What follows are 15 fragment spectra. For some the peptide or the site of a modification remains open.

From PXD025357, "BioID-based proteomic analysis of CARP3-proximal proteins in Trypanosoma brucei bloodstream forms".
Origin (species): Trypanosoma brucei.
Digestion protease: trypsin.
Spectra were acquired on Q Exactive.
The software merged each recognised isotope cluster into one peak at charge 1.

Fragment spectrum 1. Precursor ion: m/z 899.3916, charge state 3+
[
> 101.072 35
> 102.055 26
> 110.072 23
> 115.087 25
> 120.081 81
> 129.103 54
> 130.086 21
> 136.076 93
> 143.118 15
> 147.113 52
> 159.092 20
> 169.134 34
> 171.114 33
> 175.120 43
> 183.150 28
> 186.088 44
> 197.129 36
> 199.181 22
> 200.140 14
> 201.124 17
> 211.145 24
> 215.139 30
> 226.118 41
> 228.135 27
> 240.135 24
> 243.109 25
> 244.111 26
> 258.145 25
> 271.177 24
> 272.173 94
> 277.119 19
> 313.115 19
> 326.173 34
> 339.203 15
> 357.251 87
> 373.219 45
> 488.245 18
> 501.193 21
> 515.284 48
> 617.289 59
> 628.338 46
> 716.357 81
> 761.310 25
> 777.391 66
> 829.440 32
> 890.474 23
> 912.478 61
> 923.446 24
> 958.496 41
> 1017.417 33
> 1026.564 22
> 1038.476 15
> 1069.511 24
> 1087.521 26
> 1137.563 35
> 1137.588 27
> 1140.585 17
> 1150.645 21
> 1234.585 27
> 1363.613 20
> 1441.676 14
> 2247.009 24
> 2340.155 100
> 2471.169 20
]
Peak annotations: 101.072 = imm Q | 102.055 = imm E | 120.081 = imm F | 175.120 = y1 | 243.109 = b2 | 272.173 = y2 | 373.219 = y3 | 488.245 = y4 | 501.193 = b4 | 617.289 = y5 | 716.357 = y6 | 829.440 = y7 | 958.496 = y8 | 1069.511 = y9-H2O | 1087.521 = y9 | 1234.585 = y10
Peptide matches:
  NQEEMQDASTQAEFEEIVEDTPR: near certain, 99%

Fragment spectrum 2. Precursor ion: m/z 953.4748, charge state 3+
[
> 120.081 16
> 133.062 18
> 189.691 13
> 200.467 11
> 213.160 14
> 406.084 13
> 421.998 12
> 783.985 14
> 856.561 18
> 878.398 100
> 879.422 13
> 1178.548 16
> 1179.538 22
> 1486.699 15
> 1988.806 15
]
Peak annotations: 213.160 = b2 | 878.398 = y8 | 1178.548 = y11
Peptide matches:
  IVNPTVSDADELIEAINSVGGEVETMR: toss-up, 60%
  another sequence or form: toss-up, 40%

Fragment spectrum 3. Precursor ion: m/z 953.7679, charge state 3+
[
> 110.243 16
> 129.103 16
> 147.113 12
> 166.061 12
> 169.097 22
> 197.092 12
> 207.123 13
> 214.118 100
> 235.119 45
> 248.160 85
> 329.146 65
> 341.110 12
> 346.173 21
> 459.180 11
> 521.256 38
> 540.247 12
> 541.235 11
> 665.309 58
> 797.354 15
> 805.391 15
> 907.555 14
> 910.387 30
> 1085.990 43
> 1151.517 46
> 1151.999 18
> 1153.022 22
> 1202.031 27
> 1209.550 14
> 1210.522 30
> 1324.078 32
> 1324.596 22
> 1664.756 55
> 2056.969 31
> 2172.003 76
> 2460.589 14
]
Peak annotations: 129.103 = y1-H2O | 147.113 = y1 | 169.097 = internal AP | 197.092 = b2-NH3 | 207.123 = internal PH-CO | 214.118 = b2 | 235.119 = internal PH | 248.160 = y2 | 329.146 = b3 | 459.180 = internal NDQT | 521.256 = y5 | 540.247 = b5-H2O | 541.235 = b5-NH3 | 665.309 = y7 | 910.387 = y9 | 1085.990 = y22++ | 1151.517 = y23++ | 1202.031 = y24++ | 1209.550 = y12 | 1664.756 = y17 | 2056.969 = y21
Peptide matches:
  VNDQTMNSAPHPSSLADALNMGSSADTK: very likely, 90%

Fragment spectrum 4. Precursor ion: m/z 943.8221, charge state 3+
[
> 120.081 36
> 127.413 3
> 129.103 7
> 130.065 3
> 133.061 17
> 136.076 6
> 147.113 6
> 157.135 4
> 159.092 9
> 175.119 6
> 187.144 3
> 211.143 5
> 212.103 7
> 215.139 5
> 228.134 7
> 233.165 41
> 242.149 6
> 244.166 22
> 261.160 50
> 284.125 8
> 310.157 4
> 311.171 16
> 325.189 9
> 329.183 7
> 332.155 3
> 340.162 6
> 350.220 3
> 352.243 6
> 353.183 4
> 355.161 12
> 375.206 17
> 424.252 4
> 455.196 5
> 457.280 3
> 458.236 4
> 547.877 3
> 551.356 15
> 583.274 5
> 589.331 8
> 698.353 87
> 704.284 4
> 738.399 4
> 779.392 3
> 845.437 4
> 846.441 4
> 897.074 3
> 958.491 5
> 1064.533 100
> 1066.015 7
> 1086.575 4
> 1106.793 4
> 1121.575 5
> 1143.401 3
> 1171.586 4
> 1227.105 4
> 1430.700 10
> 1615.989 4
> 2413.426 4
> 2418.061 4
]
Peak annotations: 120.081 = imm F | 129.103 = y1-H2O | 147.113 = y1 | 187.144 = internal TI-CO | 211.143 = internal IP | 215.139 = internal TI | 228.134 = internal VQ | 233.165 = a2 | 244.166 = y2 | 261.160 = b2 | 284.125 = internal PDA | 311.171 = internal VQT-H2O | 329.183 = internal VQT | 355.161 = internal PDAA | 375.206 = y3 | 455.196 = internal PPEM | 583.274 = internal PDAALD | 589.331 = b5 | 698.353 = y6 | 845.437 = y7 | 958.491 = y8 | 1064.533 = y19++ | 1171.586 = y21++ | 1227.105 = y22-NH3++
Peptide matches:
  LFVQTIPDAALDALC(+57.02)DKLFPPEMPK: very likely, 90%

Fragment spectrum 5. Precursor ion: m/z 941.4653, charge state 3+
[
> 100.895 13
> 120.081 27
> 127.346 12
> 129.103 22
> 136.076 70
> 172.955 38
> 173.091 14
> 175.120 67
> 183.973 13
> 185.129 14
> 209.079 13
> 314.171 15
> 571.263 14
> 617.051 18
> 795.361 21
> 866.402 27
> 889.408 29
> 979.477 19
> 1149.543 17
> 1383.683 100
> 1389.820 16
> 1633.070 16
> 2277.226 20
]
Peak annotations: 120.081 = imm F | 175.120 = y1 | 185.129 = internal AL | 314.171 = internal EAL | 795.361 = y6 | 866.402 = y7 | 979.477 = y8 | 1383.683 = b13
Peptide matches:
  VEALDNKLDAANEILSM(+15.99)IAEEFSQR: toss-up, 60%
  another sequence or form: toss-up, 40%

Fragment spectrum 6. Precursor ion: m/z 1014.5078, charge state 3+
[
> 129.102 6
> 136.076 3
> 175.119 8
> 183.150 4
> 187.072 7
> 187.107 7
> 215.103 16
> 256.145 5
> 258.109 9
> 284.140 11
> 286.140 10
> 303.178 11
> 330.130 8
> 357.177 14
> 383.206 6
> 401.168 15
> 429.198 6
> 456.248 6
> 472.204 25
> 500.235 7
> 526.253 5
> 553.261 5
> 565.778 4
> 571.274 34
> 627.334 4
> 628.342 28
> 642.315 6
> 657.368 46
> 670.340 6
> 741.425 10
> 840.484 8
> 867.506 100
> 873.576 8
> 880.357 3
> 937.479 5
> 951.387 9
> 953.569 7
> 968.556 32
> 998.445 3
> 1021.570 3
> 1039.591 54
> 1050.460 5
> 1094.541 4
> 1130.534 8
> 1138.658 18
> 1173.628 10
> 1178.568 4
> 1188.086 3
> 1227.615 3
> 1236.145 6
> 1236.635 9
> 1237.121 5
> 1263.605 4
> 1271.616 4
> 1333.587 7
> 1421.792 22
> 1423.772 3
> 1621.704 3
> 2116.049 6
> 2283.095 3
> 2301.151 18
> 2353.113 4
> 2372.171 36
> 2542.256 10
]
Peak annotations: 175.119 = y1 | 187.072 = internal DA | 187.107 = a2 | 215.103 = b2 | 256.145 = internal PW-CO | 258.109 = internal EQ | 284.140 = internal PW | 286.140 = internal VDA | 330.130 = internal DVD | 357.177 = internal VDAA | 383.206 = internal PWV | 401.168 = internal DVDA | 429.198 = b4 | 500.235 = b5 | 553.261 = b6-H2O | 571.274 = b6 | 657.368 = y6 | 670.340 = b7 | 867.506 = y8 | 968.556 = y9 | 1021.570 = y10-H2O | 1039.591 = y10 | 1138.658 = y11 | 1227.615 = y24-NH3++ | 1421.792 = y13 | 2116.049 = y20 | 2301.151 = y22 | 2372.171 = y23 | 2542.256 = y25
Peptide matches:
  VDVDAAVANAGDAHGEQPWVATPLPGQTVR: very likely, 90%

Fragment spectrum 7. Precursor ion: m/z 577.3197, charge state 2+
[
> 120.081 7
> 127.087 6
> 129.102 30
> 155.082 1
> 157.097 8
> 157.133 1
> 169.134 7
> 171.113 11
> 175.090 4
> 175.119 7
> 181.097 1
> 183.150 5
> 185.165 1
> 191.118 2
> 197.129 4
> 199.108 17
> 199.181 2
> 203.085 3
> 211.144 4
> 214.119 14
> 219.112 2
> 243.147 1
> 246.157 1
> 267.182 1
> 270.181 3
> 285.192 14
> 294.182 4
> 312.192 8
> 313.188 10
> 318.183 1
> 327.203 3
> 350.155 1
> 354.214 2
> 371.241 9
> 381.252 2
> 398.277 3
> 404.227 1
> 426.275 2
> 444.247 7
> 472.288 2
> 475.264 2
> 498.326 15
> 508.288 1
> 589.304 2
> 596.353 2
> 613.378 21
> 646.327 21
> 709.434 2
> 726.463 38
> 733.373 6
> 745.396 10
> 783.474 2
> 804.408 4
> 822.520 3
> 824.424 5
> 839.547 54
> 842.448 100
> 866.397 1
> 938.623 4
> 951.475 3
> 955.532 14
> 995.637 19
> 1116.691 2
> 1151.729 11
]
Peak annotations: 171.113 = a2 | 175.119 = y1 | 181.097 = b2-H2O | 199.108 = b2 | 246.157 = y2 | 294.182 = b3-H2O | 312.192 = b3 | 404.227 = y4 | 475.264 = y5 | 589.304 = y6 | 646.327 = y7 | 745.396 = y8 | 842.448 = y9 | 955.532 = y10
Peptide matches:
  TPLPVGNAASAR: near certain, 99%

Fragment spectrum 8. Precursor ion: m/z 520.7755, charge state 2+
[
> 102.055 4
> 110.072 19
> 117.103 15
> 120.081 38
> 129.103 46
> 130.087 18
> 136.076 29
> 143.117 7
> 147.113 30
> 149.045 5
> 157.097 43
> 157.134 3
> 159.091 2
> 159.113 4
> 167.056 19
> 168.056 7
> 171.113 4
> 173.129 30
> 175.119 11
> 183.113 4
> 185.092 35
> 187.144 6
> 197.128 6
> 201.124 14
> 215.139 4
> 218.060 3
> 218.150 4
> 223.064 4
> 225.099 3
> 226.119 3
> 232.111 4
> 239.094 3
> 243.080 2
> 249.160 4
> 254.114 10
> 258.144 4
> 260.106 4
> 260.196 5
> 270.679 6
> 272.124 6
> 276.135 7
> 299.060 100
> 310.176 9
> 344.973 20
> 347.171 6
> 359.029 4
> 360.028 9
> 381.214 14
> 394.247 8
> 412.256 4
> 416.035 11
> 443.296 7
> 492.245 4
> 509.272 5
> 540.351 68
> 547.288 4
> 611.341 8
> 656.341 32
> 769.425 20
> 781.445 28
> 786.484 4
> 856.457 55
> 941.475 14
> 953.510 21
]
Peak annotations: 129.103 = y1-H2O | 130.087 = y1-NH3 | 136.076 = imm Y | 147.113 = y1 | 232.111 = a2 | 260.106 = b2 | 260.196 = y2 | 611.341 = y5 | 781.445 = y7 | 941.475 = y8
Peptide matches:
  VC(+57.02)GLSTYLK: near certain, 99%

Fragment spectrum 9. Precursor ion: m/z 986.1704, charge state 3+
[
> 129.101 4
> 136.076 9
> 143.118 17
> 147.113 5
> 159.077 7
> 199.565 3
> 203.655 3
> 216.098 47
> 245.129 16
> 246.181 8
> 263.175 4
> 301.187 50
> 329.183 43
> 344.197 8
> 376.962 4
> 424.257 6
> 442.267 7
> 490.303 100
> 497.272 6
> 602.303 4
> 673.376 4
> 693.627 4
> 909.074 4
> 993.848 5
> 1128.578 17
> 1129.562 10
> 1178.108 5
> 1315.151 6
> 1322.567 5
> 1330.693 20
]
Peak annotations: 129.101 = y1-H2O | 147.113 = y1 | 159.077 = b2 | 216.098 = b3 | 245.129 = internal PF | 246.181 = y2 | 301.187 = a4 | 329.183 = b4 | 344.197 = internal VPF | 424.257 = b5-H2O | 442.267 = b5 | 490.303 = y4 | 602.303 = b6 | 1128.578 = y21++ | 1178.108 = y22++ | 1330.693 = y12
Peptide matches:
  TGGILC(+57.02)VNNAGSVFHVSPNDNTIVPFVK: very likely, 90%

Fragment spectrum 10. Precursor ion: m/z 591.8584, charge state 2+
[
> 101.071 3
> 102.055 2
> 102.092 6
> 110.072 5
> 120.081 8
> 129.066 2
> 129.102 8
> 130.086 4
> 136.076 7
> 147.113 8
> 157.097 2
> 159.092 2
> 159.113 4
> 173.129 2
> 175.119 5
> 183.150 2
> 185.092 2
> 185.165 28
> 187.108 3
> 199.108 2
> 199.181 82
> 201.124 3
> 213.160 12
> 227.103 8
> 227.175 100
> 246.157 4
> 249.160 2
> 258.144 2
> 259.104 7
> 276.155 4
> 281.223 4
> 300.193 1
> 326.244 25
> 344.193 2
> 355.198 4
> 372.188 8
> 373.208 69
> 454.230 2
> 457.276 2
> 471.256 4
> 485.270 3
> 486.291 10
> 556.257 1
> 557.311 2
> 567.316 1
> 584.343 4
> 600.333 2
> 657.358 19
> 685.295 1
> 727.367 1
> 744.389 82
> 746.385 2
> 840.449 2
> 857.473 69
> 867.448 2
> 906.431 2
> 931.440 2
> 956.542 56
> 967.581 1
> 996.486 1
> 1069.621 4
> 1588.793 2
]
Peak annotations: 102.055 = imm E | 129.102 = y1-H2O | 130.086 = y1-NH3 | 147.113 = y1 | 173.129 = internal IS-CO | 185.165 = internal LV-CO | 199.108 = internal PE-CO | 199.181 = a2 | 201.124 = internal IS | 213.160 = internal LV | 227.103 = internal PE | 227.175 = b2 | 258.144 = y2-H2O | 259.104 = internal SGN | 276.155 = y2 | 300.193 = internal VIS | 326.244 = b3 | 355.198 = y3-H2O | 372.188 = internal ISGN | 373.208 = y3 | 454.230 = internal NLPE | 486.291 = y4 | 600.333 = y5 | 657.358 = y6 | 727.367 = y7-NH3 | 744.389 = y7 | 840.449 = y8-NH3 | 857.473 = y8 | 956.542 = y9 | 1069.621 = y10
Peptide matches:
  LLVISGNLPEK: near certain, 99%

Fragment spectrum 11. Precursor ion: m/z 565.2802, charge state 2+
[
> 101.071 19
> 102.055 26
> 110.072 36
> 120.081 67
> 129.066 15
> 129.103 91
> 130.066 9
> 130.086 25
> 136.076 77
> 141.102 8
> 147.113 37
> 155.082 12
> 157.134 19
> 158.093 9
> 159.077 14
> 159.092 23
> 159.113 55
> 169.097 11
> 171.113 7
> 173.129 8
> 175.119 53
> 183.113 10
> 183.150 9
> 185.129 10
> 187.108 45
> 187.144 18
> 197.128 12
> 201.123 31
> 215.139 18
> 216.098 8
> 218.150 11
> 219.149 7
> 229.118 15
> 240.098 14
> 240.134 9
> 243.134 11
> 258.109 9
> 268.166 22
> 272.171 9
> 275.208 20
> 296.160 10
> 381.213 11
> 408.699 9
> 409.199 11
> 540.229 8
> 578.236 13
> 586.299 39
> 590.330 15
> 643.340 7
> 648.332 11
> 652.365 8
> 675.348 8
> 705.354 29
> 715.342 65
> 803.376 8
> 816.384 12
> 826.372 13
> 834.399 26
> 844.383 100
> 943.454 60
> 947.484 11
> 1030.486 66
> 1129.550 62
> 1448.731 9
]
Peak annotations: 101.071 = imm Q | 102.055 = imm E | 129.103 = y1-H2O | 130.086 = y1-NH3 | 147.113 = y1 | 155.082 = a2 | 159.092 = imm W | 268.166 = a3 | 275.208 = y2 | 296.160 = b3 | 408.699 = y6-H2O++ | 540.229 = b5 | 590.330 = y4 | 705.354 = y5 | 816.384 = y6-H2O | 834.399 = y6 | 947.484 = y7 | 1129.550 = parent
Peptide matches:
  (-17.03)-QALEDWEKK: very likely, 95%
Probably co-isolated: VSVEETYFR (2+), giving 175.119 = y1 | 187.108 = b2 | 586.299 = y4 | 715.342 = y5 | 844.383 = y6 | 943.454 = y7 | 1030.486 = y8

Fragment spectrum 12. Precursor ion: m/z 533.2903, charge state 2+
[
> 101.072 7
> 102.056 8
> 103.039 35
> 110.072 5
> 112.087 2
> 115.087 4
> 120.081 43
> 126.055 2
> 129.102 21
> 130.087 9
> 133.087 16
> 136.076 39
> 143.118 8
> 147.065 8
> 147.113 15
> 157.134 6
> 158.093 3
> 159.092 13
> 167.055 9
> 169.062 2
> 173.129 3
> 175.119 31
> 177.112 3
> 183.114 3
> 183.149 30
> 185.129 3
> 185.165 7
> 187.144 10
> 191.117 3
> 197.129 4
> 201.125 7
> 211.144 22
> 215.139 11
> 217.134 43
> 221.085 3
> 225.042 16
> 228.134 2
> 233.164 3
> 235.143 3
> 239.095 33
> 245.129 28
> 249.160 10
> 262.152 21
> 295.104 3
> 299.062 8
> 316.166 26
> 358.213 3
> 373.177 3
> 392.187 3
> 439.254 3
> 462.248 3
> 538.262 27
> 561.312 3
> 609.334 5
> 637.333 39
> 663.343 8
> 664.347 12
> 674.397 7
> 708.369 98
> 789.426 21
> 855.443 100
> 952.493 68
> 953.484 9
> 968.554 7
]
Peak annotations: 102.056 = imm E | 112.087 = imm R-NH3 | 120.081 = imm F | 158.093 = y1-NH3 | 175.119 = y1 | 183.149 = a2 | 211.144 = b2 | 245.129 = y2-NH3 | 262.152 = y2 | 316.166 = internal PFA | 358.213 = b3 | 538.262 = y4 | 637.333 = y5 | 708.369 = y6 | 855.443 = y7 | 952.493 = y8
Peptide matches:
  IPFAVFESR: near certain, 99%

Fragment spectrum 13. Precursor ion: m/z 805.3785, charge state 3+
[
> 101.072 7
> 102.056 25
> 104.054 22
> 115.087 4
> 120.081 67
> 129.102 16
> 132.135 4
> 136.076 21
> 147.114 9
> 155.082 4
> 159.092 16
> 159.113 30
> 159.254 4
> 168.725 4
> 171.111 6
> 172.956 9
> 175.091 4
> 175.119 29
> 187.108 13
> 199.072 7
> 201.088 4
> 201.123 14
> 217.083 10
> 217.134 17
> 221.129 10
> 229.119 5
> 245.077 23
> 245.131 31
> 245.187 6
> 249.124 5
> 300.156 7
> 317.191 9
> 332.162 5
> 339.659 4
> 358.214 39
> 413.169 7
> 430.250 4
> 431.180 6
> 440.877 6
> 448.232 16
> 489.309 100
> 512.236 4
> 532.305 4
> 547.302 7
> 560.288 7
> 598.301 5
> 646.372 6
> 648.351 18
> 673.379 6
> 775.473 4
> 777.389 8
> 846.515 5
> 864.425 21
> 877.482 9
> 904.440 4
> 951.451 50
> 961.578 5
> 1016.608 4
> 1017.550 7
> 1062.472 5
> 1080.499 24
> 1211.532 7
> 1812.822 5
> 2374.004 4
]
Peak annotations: 101.072 = imm Q | 102.056 = imm E | 104.054 = imm M | 120.081 = imm F | 159.113 = a2 | 171.111 = internal VA | 175.119 = y1 | 187.108 = b2 | 199.072 = internal ES-H2O | 201.088 = internal AE | 201.123 = internal TV | 217.083 = internal ES | 229.119 = internal EV | 245.077 = internal DE | 300.156 = internal VAE | 317.191 = y3 | 332.162 = internal TVM | 413.169 = b4-H2O | 431.180 = b4 | 448.232 = y4 | 512.236 = b5-H2O | 547.302 = y5 | 648.351 = y6 | 777.389 = y7 | 864.425 = y8 | 904.440 = b8 | 951.451 = y9 | 1062.472 = y10-H2O | 1080.499 = y10 | 1211.532 = y11
Peptide matches:
  SVDEVQFVAEVMESSETVMAAR: near certain, 99%

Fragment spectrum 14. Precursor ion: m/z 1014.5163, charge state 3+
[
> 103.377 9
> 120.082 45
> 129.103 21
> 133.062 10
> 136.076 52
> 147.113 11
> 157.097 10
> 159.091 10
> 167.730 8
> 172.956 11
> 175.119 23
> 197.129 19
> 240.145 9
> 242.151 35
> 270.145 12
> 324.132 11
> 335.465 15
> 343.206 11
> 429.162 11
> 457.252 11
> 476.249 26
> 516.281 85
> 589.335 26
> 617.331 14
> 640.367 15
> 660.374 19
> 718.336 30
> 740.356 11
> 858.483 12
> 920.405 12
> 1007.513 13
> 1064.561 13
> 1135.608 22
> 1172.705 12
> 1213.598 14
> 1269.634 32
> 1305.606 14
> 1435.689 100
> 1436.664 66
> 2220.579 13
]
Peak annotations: 129.103 = y1-H2O | 136.076 = imm Y | 147.113 = y1 | 197.129 = internal VP | 242.151 = b3 | 429.162 = internal PSED | 476.249 = b5 | 516.281 = y5 | 589.335 = b6 | 617.331 = y6 | 718.336 = y13++ | 1007.513 = y9 | 1064.561 = b10 | 1135.608 = b11 | 1435.689 = y13
Peptide matches:
  AAVYALQALYAMAGIVPSEDYLNTPSNAK: very likely, 90%

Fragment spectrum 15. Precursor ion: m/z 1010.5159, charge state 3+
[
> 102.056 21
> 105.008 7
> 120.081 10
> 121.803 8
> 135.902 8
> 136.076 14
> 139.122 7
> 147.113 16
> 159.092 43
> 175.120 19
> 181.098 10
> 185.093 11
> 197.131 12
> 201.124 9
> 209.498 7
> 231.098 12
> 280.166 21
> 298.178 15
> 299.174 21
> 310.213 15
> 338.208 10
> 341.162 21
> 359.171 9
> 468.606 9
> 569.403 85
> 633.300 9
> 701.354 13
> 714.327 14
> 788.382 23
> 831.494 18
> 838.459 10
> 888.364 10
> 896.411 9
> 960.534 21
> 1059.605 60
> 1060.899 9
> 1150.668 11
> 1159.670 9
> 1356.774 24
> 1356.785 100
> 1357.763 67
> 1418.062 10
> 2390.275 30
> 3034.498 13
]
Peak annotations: 102.056 = imm E | 120.081 = imm F | 147.113 = y1 | 159.092 = imm W | 310.213 = internal PIV | 341.162 = b3-H2O | 359.171 = b3 | 569.403 = y5 | 831.494 = y7 | 960.534 = y8 | 1059.605 = y9 | 1356.774 = y12
Peptide matches:
  ATWVDSNNLDDITEVPTVVEFDPIVIK: very likely, 90%